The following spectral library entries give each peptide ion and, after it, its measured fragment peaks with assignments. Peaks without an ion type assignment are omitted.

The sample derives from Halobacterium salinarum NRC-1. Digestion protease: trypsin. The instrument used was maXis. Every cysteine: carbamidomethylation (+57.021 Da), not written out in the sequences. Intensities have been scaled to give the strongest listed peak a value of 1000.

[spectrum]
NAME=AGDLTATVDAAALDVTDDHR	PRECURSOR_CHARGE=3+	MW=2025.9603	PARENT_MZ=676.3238
质荷比;相对强度;归属
1670.793;523;y16
1298.602;157;y12
1183.564;142;y11
1112.530;233;y10
1041.495;349;y9
970.459;315;y8
949.955;181;y18(2+)
897.433;164;b10-H2O
883.933;114;y17-NH3(2+)
857.374;363;y7
742.350;132;y6
741.356;163;y14-NH3(2+)
725.310;126;y6-NH3
612.299;128;b7-H2O
458.224;186;b5
409.196;134;y3-H2O
312.175;1000;y2
244.094;343;b3
Estimated confidence: 99%